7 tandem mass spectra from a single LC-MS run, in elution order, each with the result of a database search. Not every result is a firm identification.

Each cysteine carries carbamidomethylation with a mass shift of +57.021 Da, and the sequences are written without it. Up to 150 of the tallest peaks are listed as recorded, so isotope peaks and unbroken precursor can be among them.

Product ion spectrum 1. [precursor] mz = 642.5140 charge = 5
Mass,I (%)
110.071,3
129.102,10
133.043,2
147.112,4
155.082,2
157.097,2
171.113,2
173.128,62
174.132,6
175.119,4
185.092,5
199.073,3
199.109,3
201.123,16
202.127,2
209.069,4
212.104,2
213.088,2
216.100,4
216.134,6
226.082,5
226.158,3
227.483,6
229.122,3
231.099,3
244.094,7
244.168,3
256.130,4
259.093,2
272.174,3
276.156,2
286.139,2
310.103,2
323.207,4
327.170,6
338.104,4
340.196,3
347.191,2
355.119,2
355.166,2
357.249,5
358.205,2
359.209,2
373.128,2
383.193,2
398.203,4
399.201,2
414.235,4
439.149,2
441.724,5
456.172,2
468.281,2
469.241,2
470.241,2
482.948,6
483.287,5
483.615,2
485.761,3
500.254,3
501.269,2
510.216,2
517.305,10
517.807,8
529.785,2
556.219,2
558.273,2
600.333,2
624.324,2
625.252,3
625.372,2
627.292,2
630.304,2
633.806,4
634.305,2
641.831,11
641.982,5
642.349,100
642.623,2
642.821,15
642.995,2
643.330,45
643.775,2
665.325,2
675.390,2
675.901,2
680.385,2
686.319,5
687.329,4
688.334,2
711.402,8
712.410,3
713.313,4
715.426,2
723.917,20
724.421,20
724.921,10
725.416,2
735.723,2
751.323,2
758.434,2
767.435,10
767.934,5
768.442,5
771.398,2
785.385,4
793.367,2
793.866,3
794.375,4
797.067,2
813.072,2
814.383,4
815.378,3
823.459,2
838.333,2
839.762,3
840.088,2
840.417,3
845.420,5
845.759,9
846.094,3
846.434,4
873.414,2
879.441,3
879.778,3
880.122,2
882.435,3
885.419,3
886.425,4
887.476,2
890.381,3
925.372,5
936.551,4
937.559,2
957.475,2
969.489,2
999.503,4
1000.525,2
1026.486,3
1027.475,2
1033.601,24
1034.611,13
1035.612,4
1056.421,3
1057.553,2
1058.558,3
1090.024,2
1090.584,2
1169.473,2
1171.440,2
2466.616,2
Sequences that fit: {"SLENETPNKEEDCQ(deam)SPTSKPPKPEQPLK": "30%", "SLENETPNKEEDCQSPTSKPPKPEQPLK with an M+1 precursor": "25%", "SLEN(deam)ETPNKEEDCQSPTSKPPKPEQPLK": "20%", "SLENETPN(deam)KEEDCQSPTSKPPKPEQPLK": "15%"}
Protein: Eukaryotic translation initiation factor 4B (EIF4B, F1MYS7)
Species: Bos taurus
Measured neutral mass: 3207.534 Da
Fragment matches, taking the likeliest candidate: a(2) = 173.128, y(9) = 1033.601, y(13)^2+ = 723.917, y(13)^2+ iso1 = 724.421, b(2) = 201.123, y(9) iso1 = 1034.611, y(9)^2+ = 517.305, y(1)-H2O = 129.102, y(13)^2+ iso2 = 724.921, y(14)^2+ = 767.435, y(22)^3+ = 845.759, y(6) = 711.402, y(9)^2+ iso1 = 517.807, internal EN = 244.094, internal SK = 216.134, a(2) iso1 = 174.132, y(13)^3+ = 482.948, internal EN-H2O = 226.082, y(3) = 357.249, y(14)^2+ iso1 = 767.934, internal SP = 185.092, y(14)^2+ iso2 = 768.442, y(1) = 147.112, internal PNKEED = 713.313, y(22)^3+ iso2 = 846.434, internal PTSK = 414.235, internal EN-CO = 216.100, y(9) iso2 = 1035.612, internal KPP = 323.207, y(8) = 936.551, y(22)^3+ iso1 = 846.094, y(23)^3+ iso1 = 879.778, y(23)^3+ = 879.441, internal TP = 199.109, internal ET = 231.099, y(6) iso1 = 712.410, internal PNK = 340.196, Imm-C(cam) = 133.043, internal PNKE = 469.241, b(14)^2+ = 838.333, internal PN = 212.104, internal ET-H2O = 213.088, y(8) iso1 = 937.559, y(12)^2+ = 675.390, y(17)^2+ = 969.489, b(2) iso1 = 202.127, internal TP-CO = 171.113, b(11)-H2O^2+ = 627.292, internal SPT = 286.139, y(13)^2+ iso3 = 725.416, internal SP-CO = 157.097, y(4)-NH3 = 468.281, internal EE = 259.093, y(14)-H2O^2+ = 758.434, y(19)-NH3^2+ = 1090.024, b(5)-NH3 = 556.219

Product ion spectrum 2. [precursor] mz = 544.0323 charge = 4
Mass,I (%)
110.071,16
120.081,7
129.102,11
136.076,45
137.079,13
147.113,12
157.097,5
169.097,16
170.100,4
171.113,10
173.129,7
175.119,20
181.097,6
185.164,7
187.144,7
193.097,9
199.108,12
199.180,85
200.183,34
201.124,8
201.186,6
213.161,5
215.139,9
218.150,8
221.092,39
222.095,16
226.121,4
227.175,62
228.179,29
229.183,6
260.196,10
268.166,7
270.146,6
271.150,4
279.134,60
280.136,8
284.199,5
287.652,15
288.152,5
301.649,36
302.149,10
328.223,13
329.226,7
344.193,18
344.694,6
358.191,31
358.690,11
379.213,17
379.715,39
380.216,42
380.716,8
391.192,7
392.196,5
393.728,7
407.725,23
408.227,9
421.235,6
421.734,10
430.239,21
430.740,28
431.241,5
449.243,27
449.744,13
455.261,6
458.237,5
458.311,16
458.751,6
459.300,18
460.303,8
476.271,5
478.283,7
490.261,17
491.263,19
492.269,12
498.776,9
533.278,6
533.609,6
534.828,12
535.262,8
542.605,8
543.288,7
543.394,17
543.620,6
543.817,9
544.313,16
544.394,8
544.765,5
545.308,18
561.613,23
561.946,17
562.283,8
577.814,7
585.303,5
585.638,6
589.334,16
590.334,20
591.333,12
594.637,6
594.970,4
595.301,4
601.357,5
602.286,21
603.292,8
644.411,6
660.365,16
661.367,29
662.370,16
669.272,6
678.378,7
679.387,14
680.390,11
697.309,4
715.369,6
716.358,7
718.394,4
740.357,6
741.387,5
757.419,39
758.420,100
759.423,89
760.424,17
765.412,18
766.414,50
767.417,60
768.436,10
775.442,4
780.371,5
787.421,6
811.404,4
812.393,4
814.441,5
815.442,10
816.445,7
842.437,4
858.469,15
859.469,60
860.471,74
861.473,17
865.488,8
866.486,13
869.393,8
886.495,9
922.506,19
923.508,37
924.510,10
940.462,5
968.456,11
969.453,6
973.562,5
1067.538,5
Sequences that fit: {"RNHGHIVTVASVCGHGVIPY": "70%"}
Measured neutral mass: 2172.100 Da
Fragment matches: y(2) = 279.134, Imm-Y = 136.076, a(3) = 380.216, b(5)^2+ = 301.649, b(6)^2+ = 358.191, b(8)-H2O^2+ = 449.243, b(7)^2+ = 407.725, b(16)^3+ = 561.613, b(5) = 602.286, b(16)^3+ iso1 = 561.946, Imm-H = 110.071, b(8)-H2O^2+ iso1 = 449.744, Imm-Y iso1 = 137.079, b(6)^2+ iso1 = 358.690, b(5)^2+ iso1 = 302.149, b(9)-H2O^2+ = 498.776, b(7)^2+ iso1 = 408.227, b(16)^3+ iso2 = 562.283, y(2) iso1 = 280.136, b(5) iso1 = 603.292, b(11)-H2O^2+ = 577.814, b(17)^3+ = 594.637, b(6) = 715.369, b(7) = 814.441, b(17)^3+ iso1 = 594.970, b(17)^3+ iso2 = 595.301

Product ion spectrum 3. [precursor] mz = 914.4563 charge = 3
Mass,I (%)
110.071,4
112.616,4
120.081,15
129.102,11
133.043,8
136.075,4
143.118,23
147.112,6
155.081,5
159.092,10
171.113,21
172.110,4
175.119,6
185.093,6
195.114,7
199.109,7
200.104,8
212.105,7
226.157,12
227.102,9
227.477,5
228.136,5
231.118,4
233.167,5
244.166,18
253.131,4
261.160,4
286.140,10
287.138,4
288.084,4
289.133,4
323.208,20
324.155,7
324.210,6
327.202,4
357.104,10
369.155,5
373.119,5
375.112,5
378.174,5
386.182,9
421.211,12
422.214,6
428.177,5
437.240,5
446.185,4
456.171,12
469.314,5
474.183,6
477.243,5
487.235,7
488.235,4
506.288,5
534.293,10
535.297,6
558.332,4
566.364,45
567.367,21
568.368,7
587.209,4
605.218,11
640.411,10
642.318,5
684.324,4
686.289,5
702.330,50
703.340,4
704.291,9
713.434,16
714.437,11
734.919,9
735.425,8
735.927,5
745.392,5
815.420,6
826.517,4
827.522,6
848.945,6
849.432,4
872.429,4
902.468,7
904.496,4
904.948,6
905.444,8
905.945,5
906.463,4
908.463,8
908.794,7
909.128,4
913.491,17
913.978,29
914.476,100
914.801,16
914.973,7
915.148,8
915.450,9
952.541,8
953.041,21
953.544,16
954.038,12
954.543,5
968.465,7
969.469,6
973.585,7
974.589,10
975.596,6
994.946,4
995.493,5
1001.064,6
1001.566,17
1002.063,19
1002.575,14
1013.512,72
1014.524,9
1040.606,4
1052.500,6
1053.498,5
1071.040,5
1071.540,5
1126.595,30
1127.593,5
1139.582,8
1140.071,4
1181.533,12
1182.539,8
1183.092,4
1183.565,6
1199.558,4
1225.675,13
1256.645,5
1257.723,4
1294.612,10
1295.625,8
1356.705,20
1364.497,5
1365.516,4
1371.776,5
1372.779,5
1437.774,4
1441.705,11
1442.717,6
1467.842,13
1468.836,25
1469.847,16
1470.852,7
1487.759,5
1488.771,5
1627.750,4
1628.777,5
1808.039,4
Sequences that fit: {"VATPVDWKNGDSVM(ox)VLPTIPEEEAK": "90%"}
Measured neutral mass: 2740.347 Da
Residues the ladder does not order: V1-A2, T3-D11, S12-M14, P17-T18, P20-A24
Fragment matches: y(9) = 1013.512, y(6) = 702.330, y(10) = 1126.595, a(2) = 143.118, b(2) = 171.113, a(3) = 244.166, y(11) = 1225.675, y(1)-H2O = 129.102, Imm-W = 159.092, y(9) iso1 = 1014.524, b(17)-NH3^2+ iso1 = 905.444, precursor-H2O^3+ = 908.463, precursor-H2O^3+ iso1 = 908.794, b(17)-NH3^2+ = 904.948, y(7) = 815.420, y(1) = 147.112, b(11) = 1183.565, b(17)-NH3^2+ iso2 = 905.945, y(19)-H2O^2+ = 1071.040, y(9)-H2O = 995.493, y(10) iso1 = 1127.593, y(19)-H2O^2+ iso1 = 1071.540, precursor-H2O^3+ iso2 = 909.128, y(6) iso1 = 703.340, y(6)-H2O = 684.324

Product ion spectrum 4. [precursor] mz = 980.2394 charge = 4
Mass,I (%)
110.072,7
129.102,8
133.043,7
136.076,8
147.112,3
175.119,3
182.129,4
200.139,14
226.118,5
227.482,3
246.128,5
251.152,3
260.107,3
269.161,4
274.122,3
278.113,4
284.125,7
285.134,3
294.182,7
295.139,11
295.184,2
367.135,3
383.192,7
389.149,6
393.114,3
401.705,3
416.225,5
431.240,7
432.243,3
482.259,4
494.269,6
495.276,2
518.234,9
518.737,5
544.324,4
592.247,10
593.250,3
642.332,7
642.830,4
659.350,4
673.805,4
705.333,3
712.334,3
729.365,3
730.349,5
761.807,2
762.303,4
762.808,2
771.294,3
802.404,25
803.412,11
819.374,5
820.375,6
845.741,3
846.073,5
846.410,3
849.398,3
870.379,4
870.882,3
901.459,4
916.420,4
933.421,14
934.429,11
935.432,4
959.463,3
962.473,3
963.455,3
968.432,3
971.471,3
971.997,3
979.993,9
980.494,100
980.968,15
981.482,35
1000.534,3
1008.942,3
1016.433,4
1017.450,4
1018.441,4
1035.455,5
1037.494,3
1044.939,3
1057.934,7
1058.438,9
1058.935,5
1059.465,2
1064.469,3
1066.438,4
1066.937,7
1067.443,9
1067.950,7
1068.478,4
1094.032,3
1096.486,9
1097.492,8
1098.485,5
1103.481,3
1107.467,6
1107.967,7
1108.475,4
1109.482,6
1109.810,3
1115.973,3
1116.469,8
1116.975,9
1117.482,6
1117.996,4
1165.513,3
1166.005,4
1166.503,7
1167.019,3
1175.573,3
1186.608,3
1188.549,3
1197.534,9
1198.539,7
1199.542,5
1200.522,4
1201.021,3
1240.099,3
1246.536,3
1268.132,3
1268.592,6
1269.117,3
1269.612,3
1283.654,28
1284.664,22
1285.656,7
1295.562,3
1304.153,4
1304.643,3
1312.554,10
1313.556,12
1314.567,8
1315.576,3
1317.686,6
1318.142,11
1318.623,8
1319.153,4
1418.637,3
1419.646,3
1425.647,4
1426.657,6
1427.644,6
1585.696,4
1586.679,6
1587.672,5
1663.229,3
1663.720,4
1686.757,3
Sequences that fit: {"RGGSPGAEHGEPDVLKDELQ(deam)LYEGVPGEVVPSGESGLR": "85%"}
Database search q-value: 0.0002
Protein: Transmembrane protein 40 (TMEM40, G3X8F9)
Species: Bos taurus
Measured neutral mass: 3916.928 Da
Residues the ladder does not order: R1-E8, G10-E11, P12-V14, K16-E18, L19-Q20, G27-E28, P31-L37
Fragment matches: y(13) = 1283.654, y(8) = 802.404, y(13) iso1 = 1284.664, b(25)^2+ = 1318.142, y(8) iso1 = 803.412, b(11)^2+ = 518.234, Imm-Y = 136.076, internal GEP = 284.125, y(13)^2+ = 642.332, y(13) iso2 = 1285.656, Imm-H = 110.072, internal EGVP = 383.192, b(24)^2+ = 1268.592, b(11) = 1035.455, internal PGA = 226.118, b(15)^2+ = 730.349, b(11)^2+ iso1 = 518.737, b(11)-NH3 = 1018.441, y(9) = 901.459, y(13)^2+ iso1 = 642.830, b(11)-H2O = 1017.450, internal PGEVV = 482.259, b(14)^2+ = 673.805, b(18)^2+ = 916.420, b(8) = 712.334, b(9) = 849.398, b(21)^2+ = 1094.032, y(8)^2+ = 401.705, b(20)^2+ = 1037.494, y(12) = 1186.608, b(23)^2+ = 1240.099, y(1) = 175.119, y(10) = 1000.534, b(22)^2+ = 1175.573

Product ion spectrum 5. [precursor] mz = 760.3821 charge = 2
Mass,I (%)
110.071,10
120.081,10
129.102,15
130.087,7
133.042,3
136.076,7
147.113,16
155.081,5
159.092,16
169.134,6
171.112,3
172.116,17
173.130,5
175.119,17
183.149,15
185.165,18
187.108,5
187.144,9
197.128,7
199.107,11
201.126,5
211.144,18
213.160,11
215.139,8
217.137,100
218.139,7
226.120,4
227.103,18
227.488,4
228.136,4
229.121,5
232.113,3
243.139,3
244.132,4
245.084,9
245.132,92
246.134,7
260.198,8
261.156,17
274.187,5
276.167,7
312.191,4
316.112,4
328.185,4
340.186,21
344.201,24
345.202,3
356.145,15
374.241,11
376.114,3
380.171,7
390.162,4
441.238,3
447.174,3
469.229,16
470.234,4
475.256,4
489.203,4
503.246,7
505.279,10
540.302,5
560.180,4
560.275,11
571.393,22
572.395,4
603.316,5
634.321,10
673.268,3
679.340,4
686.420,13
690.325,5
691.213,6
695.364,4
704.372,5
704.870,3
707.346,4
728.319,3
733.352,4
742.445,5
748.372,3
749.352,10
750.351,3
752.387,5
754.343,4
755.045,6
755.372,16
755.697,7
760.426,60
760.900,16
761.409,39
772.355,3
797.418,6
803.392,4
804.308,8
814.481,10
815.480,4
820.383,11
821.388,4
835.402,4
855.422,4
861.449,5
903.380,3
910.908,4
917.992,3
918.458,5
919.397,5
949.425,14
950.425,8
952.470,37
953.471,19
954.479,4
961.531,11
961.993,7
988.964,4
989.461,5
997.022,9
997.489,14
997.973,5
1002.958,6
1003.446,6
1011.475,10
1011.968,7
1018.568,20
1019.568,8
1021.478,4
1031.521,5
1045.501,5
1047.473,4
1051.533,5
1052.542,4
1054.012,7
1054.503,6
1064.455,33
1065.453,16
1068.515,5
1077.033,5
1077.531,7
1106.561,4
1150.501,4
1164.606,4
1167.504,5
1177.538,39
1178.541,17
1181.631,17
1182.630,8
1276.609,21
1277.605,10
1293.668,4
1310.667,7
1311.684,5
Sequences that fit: {"PEELVPTYSLDTR": "90%"}
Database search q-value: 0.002
Protein: EMAP like 2 (EML2, A0A3Q1LJU5)
Species: Bos taurus
Measured neutral mass: 1518.750 Da
Residues the ladder does not order: P1-E2, T7-D11
Fragment matches: y(8) = 952.470, y(8) iso1 = 953.471, b(2) = 227.103, y(1) = 175.119, b(4) = 469.229, b(3) = 356.145, a(2) = 199.107, y(2) = 276.167, Imm-Y = 136.076, y(9) = 1051.533, y(7) = 855.422, b(4) iso1 = 470.234, y(11) = 1293.668, y(8) iso2 = 954.479, y(9) iso1 = 1052.542

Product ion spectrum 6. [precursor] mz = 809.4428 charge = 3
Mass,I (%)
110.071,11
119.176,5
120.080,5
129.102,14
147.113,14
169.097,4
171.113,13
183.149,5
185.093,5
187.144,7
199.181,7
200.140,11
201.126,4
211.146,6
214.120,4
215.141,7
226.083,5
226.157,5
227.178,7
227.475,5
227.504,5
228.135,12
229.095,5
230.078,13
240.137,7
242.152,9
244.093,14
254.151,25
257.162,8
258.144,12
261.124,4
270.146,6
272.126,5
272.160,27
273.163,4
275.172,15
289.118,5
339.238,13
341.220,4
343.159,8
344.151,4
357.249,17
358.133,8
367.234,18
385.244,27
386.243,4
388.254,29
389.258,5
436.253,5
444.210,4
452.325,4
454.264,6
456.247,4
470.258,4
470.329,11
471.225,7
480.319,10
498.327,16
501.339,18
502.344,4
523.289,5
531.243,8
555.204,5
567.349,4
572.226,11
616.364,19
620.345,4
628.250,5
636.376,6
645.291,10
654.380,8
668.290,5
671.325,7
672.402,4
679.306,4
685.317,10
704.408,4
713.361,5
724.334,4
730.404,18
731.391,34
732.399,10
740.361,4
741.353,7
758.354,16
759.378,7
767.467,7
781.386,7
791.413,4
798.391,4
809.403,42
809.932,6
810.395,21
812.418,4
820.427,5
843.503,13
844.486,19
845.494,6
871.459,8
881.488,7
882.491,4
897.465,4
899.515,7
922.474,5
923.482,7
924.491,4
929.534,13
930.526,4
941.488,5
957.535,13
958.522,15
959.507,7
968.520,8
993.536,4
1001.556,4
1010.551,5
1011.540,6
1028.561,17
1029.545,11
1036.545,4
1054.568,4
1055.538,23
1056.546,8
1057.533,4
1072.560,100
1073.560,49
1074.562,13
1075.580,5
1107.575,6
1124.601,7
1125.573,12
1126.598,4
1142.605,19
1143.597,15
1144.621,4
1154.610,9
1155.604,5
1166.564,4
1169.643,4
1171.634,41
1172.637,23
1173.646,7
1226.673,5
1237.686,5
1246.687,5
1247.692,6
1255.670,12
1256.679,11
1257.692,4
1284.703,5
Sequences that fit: {"IGTIISSLNENLVNNLN(deam)DILQK": "80%", "IGTIISSLNENLVNN(deam)LNDILQK": "15%"}
Protein: BPI fold containing family A, member 2C (BSP30C, Q0PH99)
Species: Bos taurus
Measured neutral mass: 2425.307 Da
Fragment matches, taking the likeliest candidate: y(9) = 1072.560, y(9) iso1 = 1073.560, y(10) = 1171.634, y(6) = 731.391, y(3) = 388.254, b(3) = 272.160, b(4) = 385.244, b(3)-H2O = 254.151, y(10) iso1 = 1172.637, y(9)-NH3 = 1055.538, b(11) = 1142.605, y(5) = 616.364, y(7) = 844.486, b(4)-H2O = 367.234, y(4) = 501.339, a(4) = 357.249, b(10) = 1028.561, b(5) = 498.327, y(2) = 275.172, y(8) = 958.522, internal NE = 244.093, y(1)-H2O = 129.102, y(1) = 147.113, b(2) = 171.113, y(9) iso2 = 1074.562, b(11)-NH3 = 1125.573, internal LN = 228.135, y(2)-NH3 = 258.144, b(12) = 1255.670, b(12) iso1 = 1256.679, internal LN-CO = 200.140, y(6) iso1 = 732.399, b(5)-H2O = 480.319, y(10)-NH3 = 1154.610, y(9)-NH3 iso1 = 1056.546, internal NLN(deam) = 343.159, y(2)-H2O = 257.162, internal NEN = 358.133, b(7)-H2O = 654.380, b(8)-H2O = 767.467, internal TI = 215.141, b(11)-H2O = 1124.601, internal TI-CO = 187.144, y(10) iso2 = 1173.646, b(9) = 899.515, y(7) iso1 = 845.494, b(10)-NH3 = 1011.540, y(10)-NH3 iso1 = 1155.604, y(11) = 1284.703, b(12)-H2O = 1237.686, y(8)-NH3 = 941.488, y(3) iso1 = 389.258, internal NE-H2O = 226.083, b(10)-H2O = 1010.551, b(12) iso2 = 1257.692, b(7) = 672.402, y(14)-H2O^2+ = 812.418, internal SLNE = 444.210, y(9)-H2O = 1054.568, b(3) iso1 = 273.163, internal VN = 214.120, internal ENLV = 456.247, internal DILQ = 470.258, b(6)-H2O = 567.349, y(4) iso1 = 502.344, b(4) iso1 = 386.243

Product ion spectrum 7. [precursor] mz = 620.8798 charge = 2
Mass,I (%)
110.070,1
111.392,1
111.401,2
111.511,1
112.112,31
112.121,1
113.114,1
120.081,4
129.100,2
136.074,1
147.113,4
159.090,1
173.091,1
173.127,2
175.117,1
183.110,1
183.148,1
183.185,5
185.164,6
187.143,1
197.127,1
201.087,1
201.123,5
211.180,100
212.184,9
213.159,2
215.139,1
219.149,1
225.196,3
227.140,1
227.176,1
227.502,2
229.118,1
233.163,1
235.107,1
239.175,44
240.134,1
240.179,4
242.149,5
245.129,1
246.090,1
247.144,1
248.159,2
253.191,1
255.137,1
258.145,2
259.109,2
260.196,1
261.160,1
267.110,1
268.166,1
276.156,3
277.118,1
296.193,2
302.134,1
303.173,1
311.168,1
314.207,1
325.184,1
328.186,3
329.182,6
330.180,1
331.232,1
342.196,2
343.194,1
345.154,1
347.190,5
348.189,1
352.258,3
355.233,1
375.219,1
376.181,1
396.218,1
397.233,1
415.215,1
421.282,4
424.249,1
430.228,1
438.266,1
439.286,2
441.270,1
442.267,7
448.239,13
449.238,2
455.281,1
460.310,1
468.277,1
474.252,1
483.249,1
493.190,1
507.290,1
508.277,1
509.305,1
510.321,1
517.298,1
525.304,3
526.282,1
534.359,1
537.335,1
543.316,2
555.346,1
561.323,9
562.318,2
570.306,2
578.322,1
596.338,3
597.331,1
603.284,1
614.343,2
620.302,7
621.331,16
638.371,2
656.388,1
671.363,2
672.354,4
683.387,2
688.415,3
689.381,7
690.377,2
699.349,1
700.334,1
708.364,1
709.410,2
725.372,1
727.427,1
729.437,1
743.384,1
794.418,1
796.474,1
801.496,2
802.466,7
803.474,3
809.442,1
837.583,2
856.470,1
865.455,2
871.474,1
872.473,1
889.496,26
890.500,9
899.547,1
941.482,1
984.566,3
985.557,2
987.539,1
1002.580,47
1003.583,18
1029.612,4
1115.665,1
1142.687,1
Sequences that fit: {"(+26)-VIISLQLTAEK": "80%"}
Measured neutral mass: 1239.745 Da
Fragment matches: a(2) = 211.180, y(9) = 1002.580, b(2) = 239.175, y(8) = 889.496, y(9) iso1 = 1003.583, y(4) = 448.239, a(2) iso1 = 212.184, y(5) = 561.323, y(8) iso1 = 890.500, y(7) = 802.466, internal ISLQ = 442.267, y(6) = 689.381, y(3)-H2O = 329.182, y(3) = 347.190, internal IS = 201.123, internal LQ = 242.149, y(1) = 147.113, b(2) iso1 = 240.179, y(6)-NH3 = 672.354, b(4)-H2O = 421.282, y(2) = 276.156, y(9)-H2O = 984.566, b(3) = 352.258, y(7) iso1 = 803.474, y(2)-H2O = 258.145, y(5)-H2O = 543.316, y(9)-NH3 = 985.557, internal IS-CO = 173.127, y(6)-H2O = 671.363, y(1)-H2O = 129.100, b(4) = 439.286, y(4) iso1 = 449.238, b(5)-H2O = 534.359, internal LT = 215.139, internal QLT = 343.194, internal LTAE = 415.215, y(4)-H2O = 430.228, internal QLT-H2O = 325.184, internal IIS = 314.207, internal LT-H2O = 197.127, y(10) = 1115.665, internal TAE = 302.134, internal TA = 173.091, internal LT-CO = 187.143, internal II = 227.176, internal AE = 201.087, internal LQL = 355.233

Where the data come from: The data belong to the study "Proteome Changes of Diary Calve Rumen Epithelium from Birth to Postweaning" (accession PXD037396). Sample origin: Bos taurus. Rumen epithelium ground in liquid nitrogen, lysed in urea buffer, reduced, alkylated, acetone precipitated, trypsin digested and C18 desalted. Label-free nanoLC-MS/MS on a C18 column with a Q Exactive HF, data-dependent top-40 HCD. Recorded for this sample: strain: Holstein; material: rumen epithelium. The proteins had been digested by trypsin. Spectra were recorded on Q Exactive HF using HCD fragmentation.